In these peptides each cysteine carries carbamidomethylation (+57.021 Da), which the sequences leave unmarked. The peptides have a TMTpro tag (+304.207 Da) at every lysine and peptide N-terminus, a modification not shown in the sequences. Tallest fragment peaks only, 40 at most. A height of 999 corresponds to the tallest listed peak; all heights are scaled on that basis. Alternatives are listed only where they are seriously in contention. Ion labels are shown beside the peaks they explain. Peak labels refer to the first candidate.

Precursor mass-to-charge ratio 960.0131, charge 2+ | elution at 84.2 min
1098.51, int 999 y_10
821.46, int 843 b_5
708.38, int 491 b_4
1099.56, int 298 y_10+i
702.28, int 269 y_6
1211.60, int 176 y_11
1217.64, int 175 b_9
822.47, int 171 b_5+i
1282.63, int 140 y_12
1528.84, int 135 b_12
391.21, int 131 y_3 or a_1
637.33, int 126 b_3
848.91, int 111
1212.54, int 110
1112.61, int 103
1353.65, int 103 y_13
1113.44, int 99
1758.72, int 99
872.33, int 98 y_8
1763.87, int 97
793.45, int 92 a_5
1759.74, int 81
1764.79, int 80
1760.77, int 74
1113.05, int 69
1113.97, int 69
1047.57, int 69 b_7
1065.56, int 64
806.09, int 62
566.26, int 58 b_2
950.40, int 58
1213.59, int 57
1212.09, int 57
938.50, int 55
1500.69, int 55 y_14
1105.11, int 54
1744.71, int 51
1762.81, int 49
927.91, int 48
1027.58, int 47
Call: NFAAIPEGIPVDSER, 99%
Chemical formula: C79[13C]7H136N20[15N]2O27; Explained intensity: 74%; Bonds covered: 8 of 14; Termini: one end was not made by the enzyme; Order not shown by the fragments: P6-E7, G8-I9, P10-D12, S13-R15

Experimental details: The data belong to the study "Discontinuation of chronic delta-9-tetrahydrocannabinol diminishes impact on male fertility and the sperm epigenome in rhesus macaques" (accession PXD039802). Sampled organism(s): Macaca mulatta. Sample conditions: run type: fraction series; material: seminal fluid; mixed conditions: pre-THC, moderate THC, heavy THC and post-discontinuation samples plus pooled reference. Proteolysis was carried out with trypsin. Which instrument? Orbitrap Fusion. Fragments were measured at unit resolution, so match them within 0.5 m/z.